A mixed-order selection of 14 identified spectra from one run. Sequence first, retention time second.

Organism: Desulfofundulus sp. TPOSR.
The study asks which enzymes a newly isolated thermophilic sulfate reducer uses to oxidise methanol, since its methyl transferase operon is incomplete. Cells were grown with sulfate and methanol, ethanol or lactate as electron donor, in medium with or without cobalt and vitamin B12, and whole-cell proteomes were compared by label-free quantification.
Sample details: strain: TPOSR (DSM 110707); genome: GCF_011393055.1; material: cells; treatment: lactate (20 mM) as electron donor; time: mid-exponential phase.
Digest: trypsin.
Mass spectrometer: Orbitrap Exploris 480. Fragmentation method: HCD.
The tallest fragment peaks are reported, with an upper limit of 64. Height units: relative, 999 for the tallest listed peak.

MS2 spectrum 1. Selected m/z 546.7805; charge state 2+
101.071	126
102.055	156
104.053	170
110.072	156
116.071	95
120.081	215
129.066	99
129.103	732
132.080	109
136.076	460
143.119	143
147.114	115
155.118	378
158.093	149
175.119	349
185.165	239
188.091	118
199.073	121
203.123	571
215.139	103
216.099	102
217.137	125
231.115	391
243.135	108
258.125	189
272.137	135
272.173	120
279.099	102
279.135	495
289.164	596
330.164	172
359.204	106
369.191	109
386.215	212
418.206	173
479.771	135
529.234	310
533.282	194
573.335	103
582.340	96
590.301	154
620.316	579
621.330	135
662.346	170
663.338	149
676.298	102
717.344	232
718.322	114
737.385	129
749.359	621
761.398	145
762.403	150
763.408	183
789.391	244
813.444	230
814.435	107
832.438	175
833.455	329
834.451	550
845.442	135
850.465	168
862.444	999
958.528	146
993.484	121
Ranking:
- VMLESFPNR - confident, 99%
Peaks accounted for: {"y7": 862.444, "y6": 749.359, "y2": 289.164, "y5": 620.316, "a2": 203.123, "b2": 231.115, "y1": 175.119, "Imm-F": 120.081, "y3": 386.215, "y4": 533.282, "LES internal": 330.164, "Imm-M": 104.053, "Imm-E": 102.055, "y1-NH3": 158.093, "y2-NH3": 272.137, "y8": 993.484, "y3-NH3": 369.191}
tR = 25.1 min

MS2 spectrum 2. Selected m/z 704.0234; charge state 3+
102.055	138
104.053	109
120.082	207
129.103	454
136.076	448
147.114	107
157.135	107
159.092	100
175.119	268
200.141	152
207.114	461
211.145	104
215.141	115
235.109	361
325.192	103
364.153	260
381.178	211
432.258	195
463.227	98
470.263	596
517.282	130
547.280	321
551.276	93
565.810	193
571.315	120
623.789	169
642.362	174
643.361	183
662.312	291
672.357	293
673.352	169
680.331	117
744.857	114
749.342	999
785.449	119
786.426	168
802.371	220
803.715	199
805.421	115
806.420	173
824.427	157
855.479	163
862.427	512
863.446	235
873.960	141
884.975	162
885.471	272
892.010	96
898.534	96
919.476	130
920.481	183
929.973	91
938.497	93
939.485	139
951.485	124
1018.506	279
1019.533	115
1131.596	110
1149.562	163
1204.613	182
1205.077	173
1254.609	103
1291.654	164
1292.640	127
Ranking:
- AYEVLDKSWGVISDDGSIR - confident, 99%
Peaks accounted for: {"y7": 749.342, "y8": 862.427, "a2": 207.114, "Imm-Y": 136.076, "b2": 235.109, "y5": 547.280, "b12-H2O²⁺": 672.357, "y6": 662.312, "y10": 1018.506, "y1": 175.119, "b3": 364.153, "y4": 432.258, "y11": 1204.613, "b10": 1149.562, "y15²⁺": 824.427, "y16²⁺": 873.960, "Imm-E": 102.055, "Imm-W": 159.092, "b4": 463.227, "y17-NH3²⁺": 929.973}
tR = 34.0 min

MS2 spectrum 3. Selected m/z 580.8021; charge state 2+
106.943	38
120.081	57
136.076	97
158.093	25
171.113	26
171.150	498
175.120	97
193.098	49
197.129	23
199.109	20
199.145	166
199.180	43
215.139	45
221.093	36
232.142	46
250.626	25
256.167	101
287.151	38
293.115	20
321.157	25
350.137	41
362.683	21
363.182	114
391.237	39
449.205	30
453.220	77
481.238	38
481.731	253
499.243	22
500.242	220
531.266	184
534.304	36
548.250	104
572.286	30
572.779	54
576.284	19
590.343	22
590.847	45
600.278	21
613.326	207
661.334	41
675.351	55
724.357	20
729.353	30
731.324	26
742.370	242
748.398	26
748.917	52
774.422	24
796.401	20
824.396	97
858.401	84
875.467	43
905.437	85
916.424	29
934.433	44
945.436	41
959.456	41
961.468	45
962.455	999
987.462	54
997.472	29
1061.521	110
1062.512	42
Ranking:
- VVGYEIHMGR - confident, 99%
Peaks accounted for: {"y8": 962.455, "a2": 171.150, "y8²⁺": 481.731, "y6": 742.370, "y4": 500.242, "y5": 613.326, "y9²⁺": 531.266, "b2": 199.145, "y3": 363.182, "y9": 1061.521, "b3": 256.167, "y1": 175.120, "Imm-Y": 136.076, "y7": 905.437, "y7²⁺": 453.220, "GY-CO internal": 193.098, "y2": 232.142, "y8-NH3": 945.436, "GYE internal": 350.137, "GY internal": 221.093, "prec-NH3²⁺": 572.286, "VGYE internal": 449.205, "y1-NH3": 158.093, "y6-H2O²⁺": 362.683, "YE internal": 293.115, "y6-H2O": 724.357}
Further peaks fit a co-eluting peptide: FREDLYYR [z=2] - b4 548.250, b5 661.334, b6 824.396, y6 858.401, b7 987.462
tR = 20.3 min

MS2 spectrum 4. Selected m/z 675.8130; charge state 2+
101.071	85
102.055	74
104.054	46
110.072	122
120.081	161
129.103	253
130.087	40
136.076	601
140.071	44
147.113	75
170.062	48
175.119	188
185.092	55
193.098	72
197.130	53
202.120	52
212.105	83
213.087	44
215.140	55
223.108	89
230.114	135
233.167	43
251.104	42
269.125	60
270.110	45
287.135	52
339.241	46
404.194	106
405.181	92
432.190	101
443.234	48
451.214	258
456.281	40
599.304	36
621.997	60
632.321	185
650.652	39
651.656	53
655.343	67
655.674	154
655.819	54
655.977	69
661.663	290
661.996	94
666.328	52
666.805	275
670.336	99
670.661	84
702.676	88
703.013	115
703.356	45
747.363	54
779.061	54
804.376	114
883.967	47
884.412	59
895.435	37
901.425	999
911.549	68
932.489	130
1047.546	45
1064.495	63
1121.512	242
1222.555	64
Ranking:
- QTGYPGDFFYR - confident, 99%
Peaks accounted for: {"y7": 901.425, "Imm-Y": 136.076, "prec-H2O²⁺": 666.805, "y7²⁺": 451.214, "y9": 1121.512, "y1": 175.119, "y4": 632.321, "Imm-F": 120.081, "b2": 230.114, "y6": 804.376, "b4-H2O": 432.190, "a1": 101.071, "b2-H2O": 212.105, "y10": 1222.555, "y8": 1064.495, "b3-H2O": 269.125, "a2": 202.120, "b3": 287.135, "b3-NH3": 270.110, "b2-NH3": 213.087}
tR = 32.0 min

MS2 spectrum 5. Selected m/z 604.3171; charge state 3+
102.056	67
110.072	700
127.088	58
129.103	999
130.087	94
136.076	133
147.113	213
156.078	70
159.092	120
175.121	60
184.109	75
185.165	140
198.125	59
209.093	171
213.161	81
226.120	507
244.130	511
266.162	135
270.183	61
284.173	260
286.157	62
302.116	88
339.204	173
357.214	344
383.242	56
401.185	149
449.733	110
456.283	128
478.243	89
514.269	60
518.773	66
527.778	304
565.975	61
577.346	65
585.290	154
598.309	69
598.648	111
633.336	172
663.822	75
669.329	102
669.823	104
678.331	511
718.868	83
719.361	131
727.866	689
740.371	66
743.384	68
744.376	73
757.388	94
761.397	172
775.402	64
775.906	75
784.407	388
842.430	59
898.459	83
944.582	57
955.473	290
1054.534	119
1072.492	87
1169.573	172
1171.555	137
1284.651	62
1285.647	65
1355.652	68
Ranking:
- DKIVWDVGHQSYVHK - confident, 99%
Peaks accounted for: {"y1-H2O": 129.103, "Imm-H": 110.072, "y12²⁺": 727.866, "y11²⁺": 678.331, "b2": 244.130, "b2-H2O": 226.120, "y13²⁺": 784.407, "b3": 357.214, "y9²⁺": 527.778, "y8": 955.473, "y2": 284.173, "y1": 147.113, "b3-H2O": 339.204, "y6": 761.397, "y10": 1169.573, "y5": 633.336, "y10²⁺": 585.290, "VWD internal": 401.185, "IV-CO internal": 185.165, "y2-H2O": 266.162, "Imm-Y": 136.076, "b4": 456.283, "Imm-W": 159.092, "prec-H2O³⁺ isotope": 598.648, "y7²⁺": 449.733, "y11-NH3²⁺": 669.823, "y11-H2O²⁺": 669.329, "y1-NH3": 130.087, "b6": 757.388, "y8²⁺": 478.243, "WD internal": 302.116, "y7": 898.459, "IV internal": 213.161, "y13-H2O²⁺ isotope": 775.906, "y6-NH3": 744.376, "prec-H2O³⁺": 598.309, "y11": 1355.652, "y6-H2O": 743.384, "b6-NH3": 740.371, "y9-H2O²⁺": 518.773, "y13-H2O²⁺": 775.402, "VW internal": 286.157, "y14³⁺": 565.975, "IVWD internal": 514.269, "y3": 383.242}
tR = 20.1 min

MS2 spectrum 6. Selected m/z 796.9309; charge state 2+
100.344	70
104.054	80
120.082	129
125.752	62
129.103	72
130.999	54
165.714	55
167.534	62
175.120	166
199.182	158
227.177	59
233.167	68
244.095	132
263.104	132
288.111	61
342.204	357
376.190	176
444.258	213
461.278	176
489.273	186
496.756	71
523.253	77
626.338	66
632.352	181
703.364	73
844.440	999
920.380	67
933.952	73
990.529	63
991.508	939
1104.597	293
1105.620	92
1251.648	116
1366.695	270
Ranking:
- LLDFIFPDMNIVR - confident, 99%
Peaks accounted for: {"y7": 844.440, "y8": 991.508, "b3": 342.204, "y9": 1104.597, "y11": 1366.695, "b4": 489.273, "y5": 632.352, "LDF internal": 376.190, "a4": 461.278, "y1": 175.120, "a2": 199.182, "DF internal": 263.104, "Imm-F": 120.082, "Imm-M": 104.054, "y10²⁺": 626.338, "b2": 227.177}
tR = 51.8 min

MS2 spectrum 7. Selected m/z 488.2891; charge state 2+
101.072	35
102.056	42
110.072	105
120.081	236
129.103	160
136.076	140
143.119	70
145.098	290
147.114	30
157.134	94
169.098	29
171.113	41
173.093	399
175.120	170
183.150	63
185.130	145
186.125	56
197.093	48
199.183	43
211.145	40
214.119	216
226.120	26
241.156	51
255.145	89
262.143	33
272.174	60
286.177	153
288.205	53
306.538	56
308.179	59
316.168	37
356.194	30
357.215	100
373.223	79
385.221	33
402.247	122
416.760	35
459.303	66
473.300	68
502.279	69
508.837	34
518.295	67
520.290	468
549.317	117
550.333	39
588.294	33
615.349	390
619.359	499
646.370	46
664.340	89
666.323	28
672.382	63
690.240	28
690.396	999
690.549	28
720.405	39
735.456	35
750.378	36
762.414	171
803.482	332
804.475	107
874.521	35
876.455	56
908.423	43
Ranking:
- TAIAVFTPR - confident, 99%
Peaks accounted for: {"y6": 690.396, "y5": 619.359, "y4": 520.290, "b2": 173.093, "y7": 803.482, "a2": 145.098, "Imm-F": 120.081, "y1": 175.120, "b3": 286.177, "AI internal": 185.130, "y7²⁺": 402.247, "b4": 357.215, "AI-CO internal": 157.134, "y2-NH3": 255.145, "y3": 373.223, "AV-CO internal": 143.119, "y4-H2O": 502.279, "y6-H2O": 672.382, "y2": 272.174, "AV internal": 171.113, "y8": 874.521, "y3-NH3": 356.194}
tR = 25.5 min

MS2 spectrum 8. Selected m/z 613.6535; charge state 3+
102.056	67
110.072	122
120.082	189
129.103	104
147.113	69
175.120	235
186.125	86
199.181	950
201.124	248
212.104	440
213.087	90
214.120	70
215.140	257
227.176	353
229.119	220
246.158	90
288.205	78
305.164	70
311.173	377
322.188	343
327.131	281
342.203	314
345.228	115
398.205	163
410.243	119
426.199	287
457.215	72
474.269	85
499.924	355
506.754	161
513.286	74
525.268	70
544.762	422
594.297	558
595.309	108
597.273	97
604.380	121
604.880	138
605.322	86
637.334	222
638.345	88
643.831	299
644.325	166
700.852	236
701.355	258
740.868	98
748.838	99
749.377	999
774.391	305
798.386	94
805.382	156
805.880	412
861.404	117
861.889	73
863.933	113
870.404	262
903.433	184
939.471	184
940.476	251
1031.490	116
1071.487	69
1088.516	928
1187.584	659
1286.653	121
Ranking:
- ILDPNVVGQEHYEVAR - confident, 99%
Peaks accounted for: {"y13²⁺": 749.377, "a2": 199.181, "y9": 1088.516, "y10": 1187.584, "y10²⁺": 594.297, "PN internal": 212.104, "y9²⁺": 544.762, "PNV internal": 311.173, "y13³⁺": 499.924, "b2": 227.176, "b3": 342.203, "y6": 774.391, "y11²⁺": 643.831, "DPNV internal": 426.199, "DPN internal": 327.131, "y12²⁺ isotope": 701.355, "LD-CO internal": 201.124, "y12²⁺": 700.852, "y1": 175.120, "y5": 637.334, "LD internal": 229.119, "y7": 903.433, "Imm-H": 110.072, "y11": 1286.653, "PNVV internal": 410.243, "y8": 1031.490, "y3": 345.228, "y13-NH3²⁺": 740.868, "y14-NH3²⁺": 798.386, "DP internal": 213.087, "y2": 246.158, "NV-CO internal": 186.125, "y4": 474.269, "NV internal": 214.120, "y9-NH3": 1071.487, "Imm-E": 102.056}
tR = 24.1 min

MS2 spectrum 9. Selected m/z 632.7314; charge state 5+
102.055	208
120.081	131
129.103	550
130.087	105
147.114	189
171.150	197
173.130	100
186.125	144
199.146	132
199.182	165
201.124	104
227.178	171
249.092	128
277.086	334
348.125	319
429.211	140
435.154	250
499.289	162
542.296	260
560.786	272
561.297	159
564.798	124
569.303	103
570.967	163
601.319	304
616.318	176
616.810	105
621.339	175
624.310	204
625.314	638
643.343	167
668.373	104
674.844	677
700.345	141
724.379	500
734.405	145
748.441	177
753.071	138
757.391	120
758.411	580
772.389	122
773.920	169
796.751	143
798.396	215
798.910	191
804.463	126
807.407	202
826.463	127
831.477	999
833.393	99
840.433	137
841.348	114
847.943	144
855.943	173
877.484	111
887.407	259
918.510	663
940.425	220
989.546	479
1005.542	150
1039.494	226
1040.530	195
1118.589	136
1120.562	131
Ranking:
- GKAGDITEDPATKDLTVVVEDQETQKLMK - confident, 99%
Peaks accounted for: {"y11²⁺": 674.844, "y10²⁺": 625.314, "y20³⁺": 758.411, "y1-H2O": 129.103, "y12²⁺": 724.379, "y9²⁺": 560.786, "b6": 542.296, "b9": 887.407, "b16-H2O²⁺": 798.396, "Imm-E": 102.055, "b16²⁺": 807.407, "y1": 147.114, "y6": 748.441, "y13²⁺": 773.920, "b7": 643.343, "y8": 1005.542, "b17-H2O²⁺": 847.943, "b2": 186.125, "y21³⁺": 796.751, "b14²⁺": 700.345, "b5": 429.211, "y9": 1120.562, "b8": 772.389, "y7": 877.484, "y1-NH3": 130.087}
tR = 29.5 min

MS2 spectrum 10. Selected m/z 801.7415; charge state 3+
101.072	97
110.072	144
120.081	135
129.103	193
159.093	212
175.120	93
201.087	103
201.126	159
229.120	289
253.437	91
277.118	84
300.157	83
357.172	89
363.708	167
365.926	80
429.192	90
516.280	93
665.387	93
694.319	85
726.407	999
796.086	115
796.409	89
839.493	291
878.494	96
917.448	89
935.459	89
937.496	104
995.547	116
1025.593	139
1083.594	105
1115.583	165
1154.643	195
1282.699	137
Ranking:
- LDAETYEIWQESVLPLGFHR - confident, 99%
Peaks accounted for: {"y6": 726.407, "y7": 839.493, "b2": 229.120, "Imm-W": 159.093, "y10": 1154.643, "y6²⁺": 363.708, "a2": 201.126, "Imm-H": 110.072, "y9": 1025.593, "y11": 1282.699, "Imm-F": 120.081, "y15²⁺": 937.496, "AE internal": 201.087, "Imm-Q": 101.072, "y1": 175.120, "b3": 300.157}
tR = 45.3 min

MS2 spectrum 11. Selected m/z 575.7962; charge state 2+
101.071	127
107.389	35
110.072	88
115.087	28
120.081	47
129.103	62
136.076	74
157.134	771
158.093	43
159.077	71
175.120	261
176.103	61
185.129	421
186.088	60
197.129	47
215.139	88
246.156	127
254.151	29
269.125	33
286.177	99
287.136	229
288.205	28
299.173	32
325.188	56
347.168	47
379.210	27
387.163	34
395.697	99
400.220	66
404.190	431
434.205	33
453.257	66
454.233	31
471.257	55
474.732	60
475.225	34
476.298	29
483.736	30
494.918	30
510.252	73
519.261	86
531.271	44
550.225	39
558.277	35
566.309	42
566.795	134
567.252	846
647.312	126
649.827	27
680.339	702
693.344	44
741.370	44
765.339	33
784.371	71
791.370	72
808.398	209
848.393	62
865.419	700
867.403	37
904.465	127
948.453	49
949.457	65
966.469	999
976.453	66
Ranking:
- ALTGQLYGGDR - fairly confident, 90%
Peaks accounted for: {"y9": 966.469, "y5": 567.252, "a2": 157.134, "y6": 680.339, "y8": 865.419, "y4": 404.190, "b2": 185.129, "y1": 175.120, "TGQ internal": 287.136, "y7": 808.398, "prec-H2O²⁺": 566.795, "Imm-Q": 101.071, "b3": 286.177, "y7-H2O²⁺": 395.697, "LT internal": 215.139, "Imm-Y": 136.076, "y7-NH3": 791.370, "TG internal": 159.077, "LTGQ internal": 400.220, "y8-NH3": 848.393, "y9-H2O²⁺": 474.732, "GQ internal": 186.088, "b4-H2O": 325.188, "b5": 471.257, "y9-H2O": 948.453, "y3": 347.168, "LT-H2O internal": 197.129, "y10-H2O²⁺": 531.271, "y1-NH3": 158.093, "y5-NH3": 550.225, "y9-NH3²⁺": 475.225, "y4-NH3": 387.163, "TGQ-H2O internal": 269.125, "GQL internal": 299.173, "b5-NH3": 454.233, "y9²⁺": 483.736}
tR = 19.7 min

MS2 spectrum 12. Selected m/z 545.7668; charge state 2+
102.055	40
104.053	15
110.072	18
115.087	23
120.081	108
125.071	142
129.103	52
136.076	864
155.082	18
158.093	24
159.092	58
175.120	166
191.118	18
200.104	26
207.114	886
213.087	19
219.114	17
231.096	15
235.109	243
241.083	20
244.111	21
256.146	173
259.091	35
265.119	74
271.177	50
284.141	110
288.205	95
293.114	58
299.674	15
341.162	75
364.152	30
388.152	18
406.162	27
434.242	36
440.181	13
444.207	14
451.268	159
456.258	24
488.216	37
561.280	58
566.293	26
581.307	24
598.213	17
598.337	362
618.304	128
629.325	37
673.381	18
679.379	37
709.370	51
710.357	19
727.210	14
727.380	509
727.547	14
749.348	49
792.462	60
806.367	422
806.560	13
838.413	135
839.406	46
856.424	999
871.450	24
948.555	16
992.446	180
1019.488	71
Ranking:
- AYEEFYLR - confident, 99%
Peaks accounted for: {"y6": 856.424, "a2": 207.114, "Imm-Y": 136.076, "y5": 727.380, "y4": 598.337, "b2": 235.109, "y1": 175.120, "y3": 451.268, "y6-H2O": 838.413, "Imm-F": 120.081, "y2": 288.205, "YE-CO internal": 265.119, "y7": 1019.488, "YE internal": 293.114, "y5-H2O": 709.370, "y2-NH3": 271.177, "Imm-E": 102.055, "y3-NH3": 434.242, "EE internal": 259.091, "b3": 364.152, "EEF internal": 406.162, "y4-NH3": 581.307, "y1-NH3": 158.093, "EE-H2O internal": 241.083, "y5-NH3": 710.357, "EEF-H2O internal": 388.152, "y4²⁺": 299.674, "EFY internal": 440.181}
tR = 28.9 min

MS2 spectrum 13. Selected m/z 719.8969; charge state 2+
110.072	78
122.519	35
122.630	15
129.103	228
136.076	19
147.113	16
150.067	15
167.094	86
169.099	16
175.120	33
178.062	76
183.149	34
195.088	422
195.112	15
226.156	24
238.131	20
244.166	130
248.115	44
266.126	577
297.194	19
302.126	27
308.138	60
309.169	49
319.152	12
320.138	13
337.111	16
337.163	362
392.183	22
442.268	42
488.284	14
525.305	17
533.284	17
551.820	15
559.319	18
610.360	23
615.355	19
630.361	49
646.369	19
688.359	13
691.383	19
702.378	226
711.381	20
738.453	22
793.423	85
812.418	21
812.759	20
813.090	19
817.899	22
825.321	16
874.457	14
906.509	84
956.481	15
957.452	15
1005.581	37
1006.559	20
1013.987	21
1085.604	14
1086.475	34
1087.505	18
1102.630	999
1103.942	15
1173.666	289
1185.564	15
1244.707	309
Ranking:
- GHAAPVLYAALAER - confident, 99%
Peaks accounted for: {"y10": 1102.630, "b3": 266.126, "b2": 195.088, "b4": 337.163, "y12": 1244.707, "y11": 1173.666, "a2": 167.094, "y7": 793.423, "y8": 906.509, "Imm-H": 110.072, "y6": 630.361, "a4": 309.169, "b3-H2O": 248.115, "y9": 1005.581, "y1": 175.120, "prec-NH3²⁺": 711.381, "a3": 238.131, "Imm-Y": 136.076, "b7": 646.369, "PVLYAA internal": 615.355, "y13²⁺": 691.383, "y5": 559.319, "b6": 533.284, "AP internal": 169.099, "y10²⁺": 551.820, "y4": 488.284, "y10-NH3": 1085.604, "b4-H2O": 319.152}
Further peaks fit a co-eluting peptide: KVVDPAKIDYLVVNHVEMDHSGSVPK [z=4] - y1 147.113, y2 244.166, b4 442.268, b6 610.360, b7 738.453, y9 957.452, y11 1185.564
tR = 27.5 min

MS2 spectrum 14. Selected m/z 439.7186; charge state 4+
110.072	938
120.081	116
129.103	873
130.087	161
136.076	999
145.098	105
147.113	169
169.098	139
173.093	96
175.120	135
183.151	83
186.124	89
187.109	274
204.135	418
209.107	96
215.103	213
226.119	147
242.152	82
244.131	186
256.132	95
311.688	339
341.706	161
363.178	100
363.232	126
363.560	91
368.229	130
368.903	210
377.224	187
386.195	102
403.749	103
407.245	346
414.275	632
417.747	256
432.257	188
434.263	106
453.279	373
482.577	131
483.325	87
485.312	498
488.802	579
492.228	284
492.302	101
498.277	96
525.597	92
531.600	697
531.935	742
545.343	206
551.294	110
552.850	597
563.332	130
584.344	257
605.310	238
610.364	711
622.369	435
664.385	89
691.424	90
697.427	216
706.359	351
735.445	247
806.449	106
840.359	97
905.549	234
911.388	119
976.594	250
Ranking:
- YFRDEYEAHIKER - confident, 99%
Peaks accounted for: {"Imm-Y": 136.076, "Imm-H": 110.072, "y12³⁺ isotope": 531.935, "y12³⁺": 531.600, "y4": 545.343, "y3": 432.257, "y6²⁺": 377.224, "y5²⁺": 341.706, "y1": 175.120, "y11³⁺": 482.577, "Imm-F": 120.081, "y5-H2O": 664.385}
Further peaks fit a co-eluting peptide: VDKAGIIHAPIGK [z=3] - y1 147.113, y2 204.135, b2 215.103, y4 414.275, y5 485.312, b6 584.344, y6 622.369, b7 697.427, y10 976.594
tR = 15.3 min